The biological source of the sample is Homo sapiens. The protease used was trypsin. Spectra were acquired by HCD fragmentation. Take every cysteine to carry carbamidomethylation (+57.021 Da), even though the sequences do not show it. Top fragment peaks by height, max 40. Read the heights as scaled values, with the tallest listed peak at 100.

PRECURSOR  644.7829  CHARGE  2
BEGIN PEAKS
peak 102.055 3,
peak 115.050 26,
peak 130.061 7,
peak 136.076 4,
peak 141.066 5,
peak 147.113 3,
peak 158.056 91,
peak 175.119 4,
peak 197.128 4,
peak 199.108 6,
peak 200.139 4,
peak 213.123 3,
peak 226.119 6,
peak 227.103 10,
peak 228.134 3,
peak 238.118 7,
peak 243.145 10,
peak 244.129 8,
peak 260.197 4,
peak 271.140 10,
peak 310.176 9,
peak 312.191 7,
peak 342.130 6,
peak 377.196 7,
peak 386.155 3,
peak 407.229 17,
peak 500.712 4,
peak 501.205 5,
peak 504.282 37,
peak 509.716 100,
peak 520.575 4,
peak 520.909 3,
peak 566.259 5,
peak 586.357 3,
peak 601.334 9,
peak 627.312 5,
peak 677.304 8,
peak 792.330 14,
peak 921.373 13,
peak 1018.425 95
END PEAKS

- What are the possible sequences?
  1. [+43.0058]-NIPEDNADMAR, confident

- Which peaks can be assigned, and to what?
  102.055 E immonium, 130.061 a1+, 158.056 b1+, 175.119 y1+, 199.108 internal PE-CO, 227.103 internal PE, 243.145 a2+, 271.140 b2+, 342.130 internal PED, 377.196 y3+, 500.712 y9-H2O++, 501.205 y9-NH3++, 509.716 y9++, 566.259 y10++, 677.304 y6+, 792.330 y7+, 921.373 y8+, 1018.425 y9+

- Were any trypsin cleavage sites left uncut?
  None were missed.

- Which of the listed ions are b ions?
  b1 and b2.